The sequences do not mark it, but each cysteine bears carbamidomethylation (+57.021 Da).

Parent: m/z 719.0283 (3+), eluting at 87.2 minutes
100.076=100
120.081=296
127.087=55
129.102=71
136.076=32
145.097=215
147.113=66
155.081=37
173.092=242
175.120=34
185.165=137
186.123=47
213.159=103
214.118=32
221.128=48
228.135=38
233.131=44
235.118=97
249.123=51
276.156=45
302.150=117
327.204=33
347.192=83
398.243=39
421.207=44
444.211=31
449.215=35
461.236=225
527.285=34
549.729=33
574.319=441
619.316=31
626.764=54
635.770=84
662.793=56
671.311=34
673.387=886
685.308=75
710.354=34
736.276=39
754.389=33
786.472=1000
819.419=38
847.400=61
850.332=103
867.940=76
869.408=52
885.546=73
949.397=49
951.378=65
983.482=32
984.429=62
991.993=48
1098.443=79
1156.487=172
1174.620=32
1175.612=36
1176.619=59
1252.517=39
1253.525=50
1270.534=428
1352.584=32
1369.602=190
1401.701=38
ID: ATFTPHVDDGDNVIVINAEK
Probability correct: 99%
Close rivals: none in contention
Mods: none; Elemental formula: C94H147N25O33; Calculated monoisotopic mass: 2154.0593 Da; Intensity explained: 84%; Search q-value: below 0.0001; Precursor neutral mass: 2154.063 Da; Stretches of unproven order: A1-T2, F3-T4, H6-V7, D9-D11
Annotation: 120.08 = F immonium, 129.10 = y1-H2O+, 145.10 = a2+, 147.11 = y1+, 155.08 = b2-H2O+, 173.09 = b2+, 185.17 = int(VI-CO), 186.12 = int(NV-CO), 213.16 = int(VI), 214.12 = int(NV), 221.13 = int(TF-CO), 228.14 = int(IN), 235.12 = int(PH), 249.12 = int(TF), 276.16 = y2+, 302.15 = b3-H2O+, 327.20 = int(NVI), 347.19 = y3+, 421.21 = b4+, 444.21 = y4-NH3+, 449.22 = int(PHVD), 461.24 = y4+, 574.32 = y5+, 626.76 = b12-H2O++, 635.77 = b12++, 673.39 = y6+, 685.31 = b13++, 754.39 = b7+, 786.47 = y7+, 819.42 = y15++, 867.94 = y16++, 869.41 = b8+, 885.55 = y8+, 983.48 = y18-NH3++, 991.99 = y18++, 1156.49 = b11+, 1252.52 = b12-H2O+, 1253.53 = b12-H2O+ isotope, 1270.53 = b12+, 1352.58 = b13-NH3+, 1369.60 = b13+, 1401.70 = y13+

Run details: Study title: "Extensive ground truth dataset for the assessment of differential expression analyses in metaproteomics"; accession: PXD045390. The digesting enzyme was trypsin. Fragmentation was carried out by HCD, with Orbitrap Exploris 480 as the instrument.